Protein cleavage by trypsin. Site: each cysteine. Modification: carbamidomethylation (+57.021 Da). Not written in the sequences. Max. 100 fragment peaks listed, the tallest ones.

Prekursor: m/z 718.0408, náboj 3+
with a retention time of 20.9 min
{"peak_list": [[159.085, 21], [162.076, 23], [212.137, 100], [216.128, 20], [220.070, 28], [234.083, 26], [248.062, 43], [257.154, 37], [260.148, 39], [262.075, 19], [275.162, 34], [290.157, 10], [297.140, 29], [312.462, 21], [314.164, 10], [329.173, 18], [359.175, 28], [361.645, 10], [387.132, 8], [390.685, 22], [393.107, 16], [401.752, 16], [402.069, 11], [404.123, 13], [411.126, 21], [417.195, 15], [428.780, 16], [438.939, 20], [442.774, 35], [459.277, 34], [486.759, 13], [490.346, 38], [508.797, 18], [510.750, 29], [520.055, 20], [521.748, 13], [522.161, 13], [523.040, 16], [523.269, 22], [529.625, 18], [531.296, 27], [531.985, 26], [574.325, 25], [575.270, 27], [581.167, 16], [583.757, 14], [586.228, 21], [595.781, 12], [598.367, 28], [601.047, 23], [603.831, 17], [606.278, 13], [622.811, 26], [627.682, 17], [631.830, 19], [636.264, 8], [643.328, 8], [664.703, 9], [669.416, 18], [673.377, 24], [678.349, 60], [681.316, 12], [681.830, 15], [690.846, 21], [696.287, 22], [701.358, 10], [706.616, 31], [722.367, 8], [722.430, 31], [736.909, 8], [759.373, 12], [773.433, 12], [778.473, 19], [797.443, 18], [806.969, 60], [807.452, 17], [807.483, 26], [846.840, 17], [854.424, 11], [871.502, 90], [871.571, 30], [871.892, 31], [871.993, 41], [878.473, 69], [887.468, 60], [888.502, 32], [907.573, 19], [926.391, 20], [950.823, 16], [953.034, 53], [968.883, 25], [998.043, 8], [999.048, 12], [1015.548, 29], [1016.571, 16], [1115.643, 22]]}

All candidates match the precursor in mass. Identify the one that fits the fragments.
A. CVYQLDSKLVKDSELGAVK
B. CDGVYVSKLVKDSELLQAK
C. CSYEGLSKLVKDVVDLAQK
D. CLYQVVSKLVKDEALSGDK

It's C: CSYEGLSKLVKDVVDLAQK.

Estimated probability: 99%
Peak identities:
m/z 871.502: y_16(2+)
m/z 806.969: y_15(2+)
m/z 887.468: y_8
m/z 953.034: y_17(2+)
m/z 248.062: b_2
m/z 871.993: y_16(2+) M+1
m/z 257.154: y_2-H2O
m/z 275.162: y_2
m/z 459.277: y_4
m/z 510.750: b_9-H2O(2+)
m/z 1015.548: y_9
m/z 220.070: a_2
m/z 807.483: y_15(2+) M+1
m/z 574.325: y_5
m/z 673.377: y_6
m/z 411.126: b_3
m/z 690.846: b_12(2+)
m/z 778.473: y_14(2+)
m/z 669.416: y_12-H2O(2+)
m/z 329.173: y_3-NH3
m/z 393.107: b_3-H2O
m/z 681.830: b_12-H2O(2+)
m/z 522.161: b_4-H2O
m/z 314.164: int(DVV)
m/z 664.703: y_18(3+)